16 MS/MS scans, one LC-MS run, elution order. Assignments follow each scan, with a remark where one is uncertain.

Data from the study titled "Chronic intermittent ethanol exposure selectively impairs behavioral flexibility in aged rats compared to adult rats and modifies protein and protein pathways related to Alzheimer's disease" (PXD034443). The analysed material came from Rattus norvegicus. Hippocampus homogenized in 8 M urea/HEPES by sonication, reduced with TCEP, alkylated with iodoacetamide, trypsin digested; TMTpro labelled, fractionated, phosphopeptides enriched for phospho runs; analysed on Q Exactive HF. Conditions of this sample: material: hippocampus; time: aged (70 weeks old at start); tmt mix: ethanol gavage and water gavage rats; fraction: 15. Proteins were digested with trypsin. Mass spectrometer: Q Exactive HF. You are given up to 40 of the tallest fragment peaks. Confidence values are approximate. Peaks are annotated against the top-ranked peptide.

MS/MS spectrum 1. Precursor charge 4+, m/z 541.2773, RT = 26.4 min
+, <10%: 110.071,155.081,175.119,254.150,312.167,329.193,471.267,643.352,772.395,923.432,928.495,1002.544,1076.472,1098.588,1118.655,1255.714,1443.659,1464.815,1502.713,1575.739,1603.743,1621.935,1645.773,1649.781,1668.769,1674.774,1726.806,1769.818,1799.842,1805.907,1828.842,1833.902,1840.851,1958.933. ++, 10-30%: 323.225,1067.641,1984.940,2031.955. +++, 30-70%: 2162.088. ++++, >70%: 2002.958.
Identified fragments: y1 +R (175.119), y3 +PG (329.193), y5 +AA (471.267), y7 +TA (643.352), y8 +E (772.395), y9 +R (928.495), b17 (1833.902), y3-NH3 (312.167), y15-NH3 (1443.659), y18-NH3 (1668.769), y19-NH3 (1769.818), b13-NH3 (1502.713), a17 (1805.907), parent (2162.088)
Shortlist:
1. [TMTpro]-ATGPAPGPSGDRETAAAPGR and a sodium ion in place of a proton (+21.982 Da), position not fixed by the fragments: 0.40
Measured neutral mass: 2161.080 Da

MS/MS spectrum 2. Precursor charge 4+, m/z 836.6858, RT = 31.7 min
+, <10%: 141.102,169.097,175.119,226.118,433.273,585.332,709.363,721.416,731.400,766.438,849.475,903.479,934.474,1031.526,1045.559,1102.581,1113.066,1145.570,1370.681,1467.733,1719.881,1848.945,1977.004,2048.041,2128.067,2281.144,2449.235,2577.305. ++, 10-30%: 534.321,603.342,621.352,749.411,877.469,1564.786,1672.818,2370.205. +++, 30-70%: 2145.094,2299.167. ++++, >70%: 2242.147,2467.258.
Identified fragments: y1 +R (175.119), y7 (709.363), y9 +PQ (934.474), y10 +P (1031.526), y12 +GG (1145.570), y14 +PQ (1370.681), y15 +P (1467.733), y16 +P (1564.786), y18 +QR (1848.945), y19 +Q (1977.004), y20 +A (2048.041), y21 +P (2145.094), y22 +P (2242.147), y23 +G (2299.167), y24 +A (2370.205), y25 +P (2467.258), b1 +[TMTpro]-Q (433.273), b2 +T (534.321), b3 +S (621.352), b4 +Q (749.411), b5 +Q (877.469), b7 +PA (1045.559), b8 +G (1102.581), y21-NH3 (2128.067), y22-NH3²⁺ (1113.066), b3-H2O (603.342), b4-H2O (731.400), a4 (721.416), a5 (849.475), int. PA-CO (141.102), int. PA (169.097), int. QP (226.118)
Shortlist:
1. [TMTpro]-QTSQQPAGPPAQQRPPPQGGPPQPGPGPQ[Deamidated]R: 0.90
Monoisotopic mass: 3342.7142 Da | Matched intensity: 92% | Source protein: Synapsin-1 (Syn1, P09951) | Measured neutral mass: 3342.714 Da | Order not fixed by the main ion series: Q13-R14, P17-Q18, P22-Q23, P24-Q29

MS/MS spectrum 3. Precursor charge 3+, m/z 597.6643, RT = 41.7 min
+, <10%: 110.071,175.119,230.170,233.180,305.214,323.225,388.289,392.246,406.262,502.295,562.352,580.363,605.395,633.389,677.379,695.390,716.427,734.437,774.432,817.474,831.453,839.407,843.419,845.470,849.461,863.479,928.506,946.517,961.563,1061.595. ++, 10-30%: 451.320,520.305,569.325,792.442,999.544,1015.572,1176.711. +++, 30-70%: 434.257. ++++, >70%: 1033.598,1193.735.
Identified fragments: y1 +K[TMTpro] (451.320), y2 +E (580.363), y3 +D (695.390), y4 +P (792.442), y5 +G (849.461), y6 +P (946.517), b1 +[TMTpro]-S (392.246), b2 +Q (520.305), b3 +I (633.389), b4 +T (734.437), b5 +E[Dehydrated] (845.470), b7 +PG (999.544), y2-H2O (562.352), y3-H2O (677.379), y4-H2O (774.432), y5-H2O (831.453), y6-H2O (928.506), b2-H2O (502.295), b4-H2O (716.427), a3 (605.395), a5 (817.474), cleaved tag (305.214)
Shortlist:
1. [TMTpro]-SQITE[Dehydrated]PGPDEK[TMTpro]: 0.75
2. [TMTpro]-SQIT[Dehydrated]EPGPDEK[TMTpro]: 0.05
Measured neutral mass: 1789.971 Da

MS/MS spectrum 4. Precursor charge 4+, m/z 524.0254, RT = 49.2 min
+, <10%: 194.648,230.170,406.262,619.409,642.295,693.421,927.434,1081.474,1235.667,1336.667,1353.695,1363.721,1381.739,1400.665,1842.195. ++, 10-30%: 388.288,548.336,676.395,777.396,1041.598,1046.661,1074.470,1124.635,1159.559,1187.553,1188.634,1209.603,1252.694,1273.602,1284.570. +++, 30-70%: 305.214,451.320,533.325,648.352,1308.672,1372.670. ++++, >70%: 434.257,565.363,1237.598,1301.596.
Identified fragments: y1 +K[TMTpro] (451.320), y2 +N (565.363), y3 +Q (693.421), b1 +[TMTpro]-E (434.257), b2 +V (533.325), b3 +D (648.352), b5 +E[Cation:Na]Q (927.434), b6 +M[Oxidation] (1074.470), b7 +L (1187.553), b8 +N (1301.596), b9 +V (1400.665), y2-NH3 (548.336), y3-NH3 (676.395), y9-CH4SO (1381.739), b8-CH4SO (1237.598), b8-NH3 (1284.570), b9-CH4SO (1336.667), a1 (406.262), a7 (1159.559), a8 (1273.602), a9 (1372.670), cleaved tag (305.214)
Shortlist:
1. [TMTpro]-EVDEQM[Oxidation]LNVQNK[TMTpro] plus a sodium ion in place of a proton (+21.982 Da), site not determined: 0.90
Measured neutral mass: 2092.072 Da

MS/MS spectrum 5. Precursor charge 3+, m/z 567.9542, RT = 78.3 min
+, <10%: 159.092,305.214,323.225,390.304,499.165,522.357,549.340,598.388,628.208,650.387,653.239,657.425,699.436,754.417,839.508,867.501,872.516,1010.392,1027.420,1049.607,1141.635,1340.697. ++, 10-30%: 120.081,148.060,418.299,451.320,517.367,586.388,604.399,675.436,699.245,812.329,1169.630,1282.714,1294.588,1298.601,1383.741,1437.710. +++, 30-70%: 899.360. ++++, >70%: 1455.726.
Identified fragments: y1 +E (148.060), y4 +DD[Cation:Na]V (499.165), y5 +E (628.208), y6 +A (699.245), y7 +L (812.329), y8 +S (899.360), y9 +Q (1027.420), b1 +[TMTpro]-I (418.299), b2 +V (517.367), b3 +S (604.399), b4 +A (675.436), b11 (1455.726), y9-NH3 (1010.392), b3-H2O (586.388), b4-H2O (657.425), b6-H2O (872.516), b11-H2O (1437.710), a1 (390.304), cleaved tag (305.214)
Shortlist:
1. [TMTpro]-IVSAQSLAEDDVE and a sodium ion in place of a proton (+21.982 Da), position not fixed by the fragments: 0.90
Source protein: Mitochondrial import receptor subunit TOM20 homolog (Tomm20, Q62760) | Measured neutral mass: 1700.841 Da

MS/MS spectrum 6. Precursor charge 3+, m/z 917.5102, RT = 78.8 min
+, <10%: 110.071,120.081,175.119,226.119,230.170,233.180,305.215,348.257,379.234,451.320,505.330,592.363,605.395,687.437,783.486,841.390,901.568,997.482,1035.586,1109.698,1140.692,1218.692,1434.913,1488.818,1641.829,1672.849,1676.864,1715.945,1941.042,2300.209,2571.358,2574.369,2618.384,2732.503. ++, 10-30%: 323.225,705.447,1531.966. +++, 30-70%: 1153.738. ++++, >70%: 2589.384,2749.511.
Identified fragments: nothing assigned
Shortlist: no confident match
Measured neutral mass: 2749.509 Da

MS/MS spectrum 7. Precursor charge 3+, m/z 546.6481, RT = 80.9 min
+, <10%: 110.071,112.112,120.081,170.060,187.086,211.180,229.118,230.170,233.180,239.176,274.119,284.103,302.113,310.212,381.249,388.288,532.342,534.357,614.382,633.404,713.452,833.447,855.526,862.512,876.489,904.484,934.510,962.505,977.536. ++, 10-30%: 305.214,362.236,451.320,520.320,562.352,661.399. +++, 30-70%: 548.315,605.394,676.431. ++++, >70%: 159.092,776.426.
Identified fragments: y1 +K[TMTpro] (451.320), y2 +T[Dehydrated] (534.357), y3 +A (605.394), y4 +A (676.431), y5 +W (862.512), y6 +D (977.536), b1 +[TMTpro]-G (362.236), b2 +W (548.315), b3 +I (661.399), b4 +D (776.426), b5 +W (962.505), a2 (520.320), a3 (633.404), a5 (934.510), int. ID (229.118), int. DW-CO (274.119), int. DW (302.113), imm. W (159.092), cleaved tag (305.214)
Shortlist:
1. [TMTpro]-GWIDWAAT[Dehydrated]K[TMTpro]: 0.90
Monoisotopic mass: 1636.9223 Da | Matched intensity: 80% | Source protein: Protein NDRG4 (Ndrg4, Q9Z2L9) | Measured neutral mass: 1636.922 Da | Order not fixed by the main ion series: none

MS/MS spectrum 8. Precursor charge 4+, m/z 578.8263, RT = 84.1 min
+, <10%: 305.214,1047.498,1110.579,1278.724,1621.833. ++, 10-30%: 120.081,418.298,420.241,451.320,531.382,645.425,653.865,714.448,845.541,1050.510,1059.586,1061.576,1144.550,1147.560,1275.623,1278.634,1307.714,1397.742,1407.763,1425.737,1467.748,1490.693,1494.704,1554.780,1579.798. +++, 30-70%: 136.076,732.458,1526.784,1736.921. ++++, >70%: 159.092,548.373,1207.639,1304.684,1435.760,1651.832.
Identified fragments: y1 +K[TMTpro] (451.320), y2 +P (548.373), y7 (1110.579), y8 +P (1207.639), y9 +P (1304.684), y10 +Y (1467.748), b1 +[TMTpro]-L (418.298), b2 +I (531.382), b3 +N (645.425), b4 +S (732.458), b5 +L (845.541), b11 (1554.780), b12 +P (1651.832), b4-H2O (714.448), a11 (1526.784), imm. Y (136.076), cleaved tag (305.214)
Shortlist:
1. [TMTpro]-LINSLYPPGQEPIPK[TMTpro] + a calcium ion in place of two protons (+37.947 Da) (site open): 0.90
Source protein: Transgelin-3 (Tagln3, P37805) | Measured neutral mass: 2311.276 Da

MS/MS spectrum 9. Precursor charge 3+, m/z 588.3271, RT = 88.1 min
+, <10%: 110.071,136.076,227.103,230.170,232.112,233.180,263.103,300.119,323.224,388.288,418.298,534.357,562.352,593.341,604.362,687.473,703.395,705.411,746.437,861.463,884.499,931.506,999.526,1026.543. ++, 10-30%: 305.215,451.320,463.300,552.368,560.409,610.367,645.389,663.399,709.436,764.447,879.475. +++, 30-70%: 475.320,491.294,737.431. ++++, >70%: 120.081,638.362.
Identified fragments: y1 +K[TMTpro] (451.320), y2 +T (552.368), y3 +E[Dehydrated] (663.399), y4 +T (764.447), y5 +D (879.475), y6 +F (1026.543), b1 +[TMTpro]-W (491.294), b2 +F (638.362), b3 +V (737.431), b4 +F (884.499), b5 +D (999.526), y2-H2O (534.357), y3-H2O (645.389), y4-H2O (746.437), y5-H2O (861.463), a1 (463.300), a2 (610.367), a3 (709.436), int. FD (263.103), imm. F (120.081), cleaved tag (305.215)
Shortlist:
1. [TMTpro]-WFVFDTE[Dehydrated]TK[TMTpro]: 0.60
2. [TMTpro]-WFVFDTET[Dehydrated]K[TMTpro]: 0.25
Source protein: Echinoderm microtubule-associated protein-like 1 (Eml1, Q4V8C3) | Measured neutral mass: 1761.959 Da

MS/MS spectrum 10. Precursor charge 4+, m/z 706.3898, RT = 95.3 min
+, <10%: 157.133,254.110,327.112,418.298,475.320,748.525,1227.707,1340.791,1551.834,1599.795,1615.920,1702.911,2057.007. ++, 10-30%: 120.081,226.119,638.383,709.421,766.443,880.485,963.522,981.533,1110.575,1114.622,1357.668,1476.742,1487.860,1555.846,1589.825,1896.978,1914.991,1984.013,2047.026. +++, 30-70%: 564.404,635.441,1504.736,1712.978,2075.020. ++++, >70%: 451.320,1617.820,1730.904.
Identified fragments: nothing assigned
Shortlist: not identified
Measured neutral mass: 2821.530 Da

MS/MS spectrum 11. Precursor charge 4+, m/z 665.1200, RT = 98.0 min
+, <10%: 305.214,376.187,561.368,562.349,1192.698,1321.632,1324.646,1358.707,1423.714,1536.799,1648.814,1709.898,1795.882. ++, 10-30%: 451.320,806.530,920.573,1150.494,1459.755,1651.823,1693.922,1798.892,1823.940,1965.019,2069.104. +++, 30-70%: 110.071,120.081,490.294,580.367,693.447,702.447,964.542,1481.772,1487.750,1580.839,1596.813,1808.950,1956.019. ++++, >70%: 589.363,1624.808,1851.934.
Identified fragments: y1 +K[TMTpro] (451.320), y2 +E (580.367), y3 +L (693.447), y4 +L (806.530), y5 +N (920.573), y9 (1481.772), y10 +V (1580.839), y11 +L (1693.922), y12 +D (1808.950), y13 +F (1956.019), y14 +L (2069.104), b2 +[TMTpro]-GQ (490.294), b3 +V (589.363), b4 +L (702.447), b6 +FD (964.542), b10 (1487.750), b11 +H (1624.808), b13 +LN (1851.934), b14 +L (1965.019), y2-H2O (562.349), a3 (561.368), a10 (1459.755), a11 (1596.813), a13 (1823.940), int. LFD (376.187), imm. H (110.071), imm. F (120.081), cleaved tag (305.214)
Shortlist:
1. [TMTpro]-GQVLFDLVC[Carbamidomethyl]EHLNLLEK[TMTpro], carrying a sodium ion in place of a proton (+21.982 Da) at an undetermined site: 0.90
Source protein: Band 4.1-like protein 1 (Epb41l1, Q9WTP0) | Measured neutral mass: 2656.451 Da

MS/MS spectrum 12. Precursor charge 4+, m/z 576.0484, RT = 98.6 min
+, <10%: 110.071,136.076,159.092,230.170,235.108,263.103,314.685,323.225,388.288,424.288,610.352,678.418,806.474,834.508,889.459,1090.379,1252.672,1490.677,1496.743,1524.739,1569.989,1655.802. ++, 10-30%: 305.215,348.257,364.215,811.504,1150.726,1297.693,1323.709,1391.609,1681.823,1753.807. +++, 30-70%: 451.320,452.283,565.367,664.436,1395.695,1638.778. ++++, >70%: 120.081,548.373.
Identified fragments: y1 +K[TMTpro] (451.320), y2 +P (548.373), y9 (1391.609), y10 +V (1490.677), b1 +[TMTpro]-F (452.283), b2 +L (565.367), b3 +V (664.436), b4 +F (811.504), b9 (1395.695), b10 +E (1524.739), b11 +N (1638.778), b12 +D (1753.807), y5-NH3 (889.459), a1 (424.288), a10 (1496.743), imm. F (120.081), cleaved tag (305.215)
Shortlist:
1. [TMTpro]-FLVFVANFDENDPK[TMTpro], carrying a calcium ion in place of two protons (+37.947 Da) at an undetermined site: 0.90
Source protein: Rab GDP dissociation inhibitor alpha (Gdi1, P50398) | Measured neutral mass: 2300.164 Da

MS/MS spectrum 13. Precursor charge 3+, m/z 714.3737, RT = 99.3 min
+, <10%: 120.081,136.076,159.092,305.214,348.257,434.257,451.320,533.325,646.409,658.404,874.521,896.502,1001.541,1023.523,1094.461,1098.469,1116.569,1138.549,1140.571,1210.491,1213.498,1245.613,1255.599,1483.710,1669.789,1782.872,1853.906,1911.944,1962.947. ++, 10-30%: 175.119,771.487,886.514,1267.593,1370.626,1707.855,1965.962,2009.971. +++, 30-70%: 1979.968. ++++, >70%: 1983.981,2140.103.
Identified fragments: y1 +R (175.119), y5 (658.404), y6 +L (771.487), y7 +D (886.514), y8 +D (1001.541), y9 +D[Cation:Na] (1138.549), y10 +E (1267.593), y14 (1707.855), b1 +[TMTpro]-E (434.257), b2 +V (533.325), b3 +L (646.409), b5 +LD (874.521), b7 +ED[Cation:Na] (1140.571), b8 +D (1255.599), b9 +D (1370.626), b10 +L (1483.710), b11 +W (1669.789), b12 +I (1782.872), b13 +A (1853.906), imm. W (159.092), cleaved tag (305.214)
Shortlist:
1. [TMTpro]-EVLLDEDDDLWIALR + a sodium ion in place of a proton (+21.982 Da) (site open): 0.90
Source protein: Syntaxin-binding protein 1 (Stxbp1, P61765) | Measured neutral mass: 2140.099 Da

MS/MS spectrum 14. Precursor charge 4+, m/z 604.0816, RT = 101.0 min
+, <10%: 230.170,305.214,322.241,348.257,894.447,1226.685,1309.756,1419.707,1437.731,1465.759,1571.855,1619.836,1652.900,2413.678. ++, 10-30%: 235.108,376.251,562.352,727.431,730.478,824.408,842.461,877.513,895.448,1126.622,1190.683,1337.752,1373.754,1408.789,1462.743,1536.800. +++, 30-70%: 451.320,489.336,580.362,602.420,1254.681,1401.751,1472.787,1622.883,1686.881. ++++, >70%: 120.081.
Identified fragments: nothing assigned
Shortlist: none found
Measured neutral mass: 2412.297 Da

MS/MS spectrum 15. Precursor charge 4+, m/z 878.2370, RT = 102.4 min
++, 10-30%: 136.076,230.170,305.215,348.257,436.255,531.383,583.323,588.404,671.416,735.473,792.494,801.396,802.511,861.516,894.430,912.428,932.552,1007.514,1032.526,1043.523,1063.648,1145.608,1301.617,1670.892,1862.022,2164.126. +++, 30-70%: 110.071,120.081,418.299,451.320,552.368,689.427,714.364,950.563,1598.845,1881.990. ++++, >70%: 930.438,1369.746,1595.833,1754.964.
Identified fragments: y1 +K[TMTpro] (451.320), y2 +T (552.368), y3 +H (689.427), y4 +I (802.511), b1 +[TMTpro]-I (418.299), b2 +I (531.383), b3 +G (588.404), b4 +F (735.473), b5 +G (792.494), b7 +SA (950.563), b8 +L (1063.648), b13 (1670.892), b15 +PN (1881.990), b18 +PAN (2164.126), y3-H2O (671.416), b6-H2O (861.516), b7-H2O (932.552), imm. H (110.071), imm. F (120.081), cleaved tag (305.215)
Shortlist:
1. [TMTpro]-IIGFGSALLEEVDPNPANFVGAGIIHTK[TMTpro] plus a sodium ion in place of a proton (+21.982 Da), site not determined: 0.90
Source protein: AP-2 complex subunit alpha-2 (Ap2a2, P18484) | Measured neutral mass: 3508.919 Da

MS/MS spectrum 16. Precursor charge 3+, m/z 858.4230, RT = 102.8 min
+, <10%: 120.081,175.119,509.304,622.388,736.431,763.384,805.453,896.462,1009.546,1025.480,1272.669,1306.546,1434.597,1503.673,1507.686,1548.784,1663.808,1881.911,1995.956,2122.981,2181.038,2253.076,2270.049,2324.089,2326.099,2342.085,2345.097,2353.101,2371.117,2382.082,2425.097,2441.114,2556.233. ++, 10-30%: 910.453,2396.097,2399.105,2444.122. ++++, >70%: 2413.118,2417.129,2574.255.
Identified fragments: y1 +R (175.119), y7 (763.384), y8 +F (910.453), y9 +D (1025.480), b2 +[TMTpro]-FG (509.304), b3 +I (622.388), b4 +N (736.431), b5 +C[Carbamidomethyl] (896.462), b6 +L (1009.546), b10 (1548.784), b11 +D (1663.808), b13 +FA (1881.911), b14 +N (1995.956), b16 +AN (2181.038), y11-NH3 (1306.546), y12-NH3 (1434.597), imm. F (120.081)
Shortlist:
1. [TMTpro]-FGINC[Carbamidomethyl]LIQFEDFANANAFR, carrying a sodium ion in place of a proton (+21.982 Da) at an undetermined site: 0.90
Measured neutral mass: 2572.247 Da